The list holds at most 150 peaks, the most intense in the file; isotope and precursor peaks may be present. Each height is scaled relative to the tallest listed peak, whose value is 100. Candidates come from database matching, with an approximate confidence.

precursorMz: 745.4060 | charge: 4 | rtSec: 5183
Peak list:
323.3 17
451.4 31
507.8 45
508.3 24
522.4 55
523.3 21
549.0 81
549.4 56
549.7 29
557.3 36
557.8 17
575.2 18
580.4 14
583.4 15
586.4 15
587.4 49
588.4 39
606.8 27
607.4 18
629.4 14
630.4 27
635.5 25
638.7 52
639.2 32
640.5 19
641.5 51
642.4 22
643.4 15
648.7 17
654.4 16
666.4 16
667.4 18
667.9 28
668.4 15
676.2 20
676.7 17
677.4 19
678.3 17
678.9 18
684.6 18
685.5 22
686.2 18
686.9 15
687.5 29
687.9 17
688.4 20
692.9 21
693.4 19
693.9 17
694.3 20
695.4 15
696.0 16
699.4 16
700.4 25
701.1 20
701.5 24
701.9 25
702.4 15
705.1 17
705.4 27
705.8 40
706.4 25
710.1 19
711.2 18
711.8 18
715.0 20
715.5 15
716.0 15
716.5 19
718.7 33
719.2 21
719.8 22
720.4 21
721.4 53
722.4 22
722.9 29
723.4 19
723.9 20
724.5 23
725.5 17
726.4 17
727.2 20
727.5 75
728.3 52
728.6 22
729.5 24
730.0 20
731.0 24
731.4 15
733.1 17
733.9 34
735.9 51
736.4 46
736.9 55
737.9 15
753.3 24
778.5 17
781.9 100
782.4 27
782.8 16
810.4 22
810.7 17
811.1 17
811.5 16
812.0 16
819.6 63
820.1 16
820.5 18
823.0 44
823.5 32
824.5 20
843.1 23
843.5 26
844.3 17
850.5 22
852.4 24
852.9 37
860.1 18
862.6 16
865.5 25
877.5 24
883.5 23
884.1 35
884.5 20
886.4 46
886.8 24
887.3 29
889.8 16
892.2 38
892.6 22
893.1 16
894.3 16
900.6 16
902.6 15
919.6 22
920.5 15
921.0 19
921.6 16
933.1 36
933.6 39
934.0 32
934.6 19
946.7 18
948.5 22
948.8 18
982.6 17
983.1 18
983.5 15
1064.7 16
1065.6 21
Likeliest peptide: [iTRAQ8plex]-EDGN[Deamidated]GVHVVK[iTRAQ8plex]PGDTVN[Deamidated]DIAK[iTRAQ8plex] 0.85 / anything else 0.15
Modified residues: an iTRAQ 8-plex tag on the N-terminus, deamidation on N4, an iTRAQ 8-plex tag on K10, deamidation on N16 and an iTRAQ 8-plex tag on K20
Formula: C108[13C]21H212N33[15N]3O43
Intensity explained: 15%
Protein match: Immunoglobulin G-binding protein A (spa, P38507)
Residues: 409-428
Species: Staphylococcus aureus
Measured neutral mass: 2977.595 Da
Stretches of unproven order: E1-D2, G3-N4, P11-D13, T14-V15, N16-D17
Labelled peaks: 451.4 -> y1; 507.8 -> b7^2; 522.4 -> y2; 523.3 -> y2 isotope; 549.4 -> b2; 557.3 -> b8^2; 635.5 -> y3; 667.9 -> y10^2; 721.4 -> b4; 722.4 -> b4 isotope; 778.5 -> b5; 823.0 -> b10^2; 865.5 -> y5; 877.5 -> b6; 884.1 -> y11^2; 933.6 -> y12^2; 1065.6 -> y7

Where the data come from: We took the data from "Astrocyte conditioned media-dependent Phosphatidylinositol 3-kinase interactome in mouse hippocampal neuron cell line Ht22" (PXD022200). The sample under study is from Mus musculus. Conditions of this sample: strain: Ht22; material: cells; extract: PI3K p85 immunoprecipitate; mixed channels: astrocyte conditioned media x3, cell-free media x3, blocking-peptide negative control. Digested with trypsin. Which instrument and fragmentation? Orbitrap Fusion and CID. Fragment m/z values are accurate only to about 0.5.